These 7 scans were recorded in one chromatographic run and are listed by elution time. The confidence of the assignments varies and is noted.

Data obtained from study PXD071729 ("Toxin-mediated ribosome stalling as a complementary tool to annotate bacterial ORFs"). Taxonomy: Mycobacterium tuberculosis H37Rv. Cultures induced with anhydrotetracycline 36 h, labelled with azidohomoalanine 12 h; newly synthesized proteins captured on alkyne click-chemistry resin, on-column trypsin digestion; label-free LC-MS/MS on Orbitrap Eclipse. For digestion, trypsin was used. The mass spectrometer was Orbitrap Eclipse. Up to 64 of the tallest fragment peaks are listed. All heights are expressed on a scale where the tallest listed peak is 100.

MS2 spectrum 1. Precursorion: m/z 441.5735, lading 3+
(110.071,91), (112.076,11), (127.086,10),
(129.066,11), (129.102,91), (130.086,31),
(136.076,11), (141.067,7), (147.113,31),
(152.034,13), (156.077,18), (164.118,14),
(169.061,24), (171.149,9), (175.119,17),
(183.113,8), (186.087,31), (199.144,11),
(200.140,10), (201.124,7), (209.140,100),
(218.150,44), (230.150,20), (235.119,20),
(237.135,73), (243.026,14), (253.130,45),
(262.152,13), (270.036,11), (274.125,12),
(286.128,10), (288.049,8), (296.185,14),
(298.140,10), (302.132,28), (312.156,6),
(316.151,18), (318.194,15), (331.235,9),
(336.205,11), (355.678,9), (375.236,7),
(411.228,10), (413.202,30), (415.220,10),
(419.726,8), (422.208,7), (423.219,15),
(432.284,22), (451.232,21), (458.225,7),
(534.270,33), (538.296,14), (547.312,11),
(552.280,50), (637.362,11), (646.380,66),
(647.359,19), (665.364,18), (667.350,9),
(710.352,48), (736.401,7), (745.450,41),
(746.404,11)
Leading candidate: GQVVTKPGTTTPH
Certainty: 70%
Precursor neutral mass: 1321.699 Da
Peak identities:
- 110.071: imm H
- 156.077: y1
- 169.061: b2-NH3
- 186.087: b2
- 235.119: y2-H2O
- 253.130: y2
- 355.678: y7++
- 419.726: y8++
- 710.352: y7

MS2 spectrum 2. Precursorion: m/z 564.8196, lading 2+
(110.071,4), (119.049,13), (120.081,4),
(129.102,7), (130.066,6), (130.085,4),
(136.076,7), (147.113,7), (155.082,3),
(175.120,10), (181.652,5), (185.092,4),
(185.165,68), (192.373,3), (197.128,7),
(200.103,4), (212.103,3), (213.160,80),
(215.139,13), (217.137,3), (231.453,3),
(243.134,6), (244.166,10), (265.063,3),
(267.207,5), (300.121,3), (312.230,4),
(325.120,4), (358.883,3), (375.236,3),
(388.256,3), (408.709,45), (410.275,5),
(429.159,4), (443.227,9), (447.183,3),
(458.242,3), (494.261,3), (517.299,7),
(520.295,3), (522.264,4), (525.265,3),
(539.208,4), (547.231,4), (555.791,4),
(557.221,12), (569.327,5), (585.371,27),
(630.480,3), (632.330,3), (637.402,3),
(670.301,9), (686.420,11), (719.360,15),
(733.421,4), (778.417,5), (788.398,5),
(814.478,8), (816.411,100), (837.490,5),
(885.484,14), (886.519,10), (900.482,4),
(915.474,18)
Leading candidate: VLVPSDEQIK as its M+1 isotope
Certainty: 99%
Intensity explained: 61%
Precursor neutral mass: 1127.625 Da (M+1 peak)
Order not fixed by the main ion series: V1-L2, Q8-I9
Peak identities:
- 129.102: y1-H2O
- 130.085: y1-NH3
- 147.113: y1
- 185.092: PS internal
- 185.165: a2
- 197.128: VP internal
- 213.160: b2
- 300.121: PSD internal
- 312.230: b3
- 388.256: y3
- 408.709: y7++
- 429.159: PSDE internal
- 458.242: y8++
- 517.299: y4
- 557.221: PSDEQ internal
- 632.330: y5
- 670.301: PSDEQI internal
- 719.360: y6
- 816.411: y7
- 915.474: y8

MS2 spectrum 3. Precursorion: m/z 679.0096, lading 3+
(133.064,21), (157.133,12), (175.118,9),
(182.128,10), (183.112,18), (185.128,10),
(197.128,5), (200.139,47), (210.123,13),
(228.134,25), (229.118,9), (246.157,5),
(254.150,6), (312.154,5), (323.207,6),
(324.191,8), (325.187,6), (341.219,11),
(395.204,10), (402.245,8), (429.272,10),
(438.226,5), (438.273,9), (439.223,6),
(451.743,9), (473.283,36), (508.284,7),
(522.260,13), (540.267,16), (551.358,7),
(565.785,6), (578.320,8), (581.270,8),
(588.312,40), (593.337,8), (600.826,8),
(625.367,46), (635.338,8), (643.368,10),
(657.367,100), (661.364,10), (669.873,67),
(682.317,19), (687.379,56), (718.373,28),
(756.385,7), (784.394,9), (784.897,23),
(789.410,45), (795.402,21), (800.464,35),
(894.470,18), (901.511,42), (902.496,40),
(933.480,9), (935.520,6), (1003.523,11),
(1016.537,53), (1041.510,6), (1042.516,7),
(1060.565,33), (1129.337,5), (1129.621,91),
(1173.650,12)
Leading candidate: EAVELGQDQAVVITADGYR as its M+1 isotope
Certainty: 85%
Intensity explained: 10%
Precursor neutral mass: 2034.007 Da (M+1 peak)
Order not fixed by the main ion series: E1-V11, A15-D16, G17-Y18
Peak identities:
- 175.118: y1
- 395.204: y3
- 439.223: y8-NH3++
- 581.270: y5
- 588.312: y11-NH3++
- 682.317: y6
- 795.402: y7
- 894.470: y8

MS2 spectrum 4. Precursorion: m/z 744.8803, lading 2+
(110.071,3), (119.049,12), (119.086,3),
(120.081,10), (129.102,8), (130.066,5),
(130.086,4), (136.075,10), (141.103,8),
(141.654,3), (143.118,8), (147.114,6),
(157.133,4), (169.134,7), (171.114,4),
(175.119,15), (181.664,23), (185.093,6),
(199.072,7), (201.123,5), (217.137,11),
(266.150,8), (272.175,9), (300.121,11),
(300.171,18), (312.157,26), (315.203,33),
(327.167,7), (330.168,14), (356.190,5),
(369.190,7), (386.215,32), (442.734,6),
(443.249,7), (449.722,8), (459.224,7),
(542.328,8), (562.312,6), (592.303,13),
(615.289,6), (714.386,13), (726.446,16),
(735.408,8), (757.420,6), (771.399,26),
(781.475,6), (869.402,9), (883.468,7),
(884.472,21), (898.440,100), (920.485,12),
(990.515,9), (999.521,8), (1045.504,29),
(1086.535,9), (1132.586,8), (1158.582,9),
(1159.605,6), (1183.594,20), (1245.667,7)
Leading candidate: ESLLFPSVNDPNR as its M+1 isotope
Certainty: 99%
Intensity explained: 37%
Precursor neutral mass: 1487.746 Da (M+1 peak)
Order not fixed by the main ion series: E1-L3, P6-V8, N9-D10, P11-N12
Peak identities:
- 120.081: imm F
- 175.119: y1
- 199.072: b2-H2O
- 312.157: b3-H2O
- 330.168: b3
- 369.190: y3-NH3
- 386.215: y3
- 443.249: b4
- 449.722: y8++
- 615.289: y5
- 898.440: y8
- 1045.504: y9
- 1158.582: y10

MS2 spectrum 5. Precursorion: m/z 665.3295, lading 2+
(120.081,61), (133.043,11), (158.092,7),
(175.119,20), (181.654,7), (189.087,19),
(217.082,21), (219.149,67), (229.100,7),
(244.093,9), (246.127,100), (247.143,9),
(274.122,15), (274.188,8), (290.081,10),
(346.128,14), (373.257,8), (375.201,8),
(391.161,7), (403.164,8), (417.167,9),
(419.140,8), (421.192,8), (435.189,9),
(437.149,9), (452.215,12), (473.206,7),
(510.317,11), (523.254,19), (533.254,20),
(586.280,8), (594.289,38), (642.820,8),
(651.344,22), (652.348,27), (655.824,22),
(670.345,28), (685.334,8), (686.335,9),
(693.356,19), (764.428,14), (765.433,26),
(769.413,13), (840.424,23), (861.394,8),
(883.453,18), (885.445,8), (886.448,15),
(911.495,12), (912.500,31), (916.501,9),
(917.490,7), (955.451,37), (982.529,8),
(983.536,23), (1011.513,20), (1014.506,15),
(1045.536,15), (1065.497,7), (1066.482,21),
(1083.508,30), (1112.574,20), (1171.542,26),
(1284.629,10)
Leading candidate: FVQDFVAAW(+3.99)DK
Certainty: 90%
Intensity explained: 35%
Precursor neutral mass: 1328.644 Da
Order not fixed by the main ion series: F1-V2, W9-K11
Peak identities:
- 120.081: imm F
- 219.149: a2
- 247.143: b2
- 375.201: b3
- 391.161: QDF internal
- 435.189: y3-NH3
- 452.215: y3
- 473.206: b4-NH3
- 523.254: y4
- 533.254: y9-H2O++
- 594.289: y5
- 693.356: y6
- 840.424: y7
- 955.451: y8
- 1065.497: y9-H2O
- 1066.482: y9-NH3
- 1083.508: y9

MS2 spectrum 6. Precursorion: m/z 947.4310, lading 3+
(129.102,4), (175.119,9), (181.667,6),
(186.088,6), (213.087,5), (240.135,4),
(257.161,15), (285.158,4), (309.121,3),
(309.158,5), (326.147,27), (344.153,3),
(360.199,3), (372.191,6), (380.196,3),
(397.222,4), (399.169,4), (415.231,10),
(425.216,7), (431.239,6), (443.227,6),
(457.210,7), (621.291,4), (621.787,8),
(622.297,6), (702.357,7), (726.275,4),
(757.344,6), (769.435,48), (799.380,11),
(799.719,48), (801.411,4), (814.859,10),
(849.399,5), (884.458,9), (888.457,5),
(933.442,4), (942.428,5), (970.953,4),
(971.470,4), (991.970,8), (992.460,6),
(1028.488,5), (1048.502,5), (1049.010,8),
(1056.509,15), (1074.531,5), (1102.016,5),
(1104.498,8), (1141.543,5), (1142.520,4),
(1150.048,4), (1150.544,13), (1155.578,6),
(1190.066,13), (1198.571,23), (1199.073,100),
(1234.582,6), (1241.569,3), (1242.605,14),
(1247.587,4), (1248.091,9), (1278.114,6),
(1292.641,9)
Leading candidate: ESEPDWLVWTHGC(+57.02)PAGESVAQVNDR as its M+1 isotope
Certainty: 99%
Intensity explained: 37%
Precursor neutral mass: 2839.271 Da (M+1 peak)
Order not fixed by the main ion series: E1-E3, T10-C13, P14-A15, G16-E17, A20-D24
Peak identities:
- 175.119: y1
- 399.169: PDW internal
- 702.357: y6
- 726.275: b6-H2O
- 801.411: y7
- 849.399: y16++
- 888.457: y8
- 942.428: y17++
- 991.970: y18++
- 1048.502: y19++
- 1049.010: y19++ 13C
- 1056.509: y10-H2O
- 1074.531: y10
- 1141.543: y20++
- 1142.520: b9
- 1190.066: y21-H2O++
- 1199.073: y21++
- 1242.605: y12
- 1247.587: y22++
- 1248.091: y22++ 13C

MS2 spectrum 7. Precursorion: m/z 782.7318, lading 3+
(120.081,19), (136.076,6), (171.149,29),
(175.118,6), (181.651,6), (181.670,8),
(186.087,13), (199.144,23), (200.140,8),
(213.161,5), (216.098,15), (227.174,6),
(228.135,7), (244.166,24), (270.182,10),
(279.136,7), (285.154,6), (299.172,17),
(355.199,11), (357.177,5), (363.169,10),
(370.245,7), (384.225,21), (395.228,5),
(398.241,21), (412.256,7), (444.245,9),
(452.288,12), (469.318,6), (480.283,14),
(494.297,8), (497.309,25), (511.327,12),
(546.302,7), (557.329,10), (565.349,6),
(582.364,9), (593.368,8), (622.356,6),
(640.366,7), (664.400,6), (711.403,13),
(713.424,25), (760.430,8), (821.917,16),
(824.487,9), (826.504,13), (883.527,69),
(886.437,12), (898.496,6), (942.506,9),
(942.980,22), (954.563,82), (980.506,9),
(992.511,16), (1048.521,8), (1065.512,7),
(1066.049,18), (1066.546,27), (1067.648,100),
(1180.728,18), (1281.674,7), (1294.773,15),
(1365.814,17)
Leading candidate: SQFVIEPLEPGFGYTLGNSLR plus a sodium ion in place of a proton (+21.982 Da), site not determined
Certainty: 90%
Precursor neutral mass: 2345.174 Da
Peak identities:
- 120.081: imm F
- 136.076: imm Y
- 175.118: y1
- 216.098: b2
- 363.169: b3
- 546.302: y5
- 760.430: y7
- 821.917: y15++
- 886.437: y16++
- 942.980: y17++
- 980.506: y9
- 992.511: y18++
- 1065.512: b9
- 1066.049: y19++
- 1066.546: y19++ 13C
- 1281.674: y12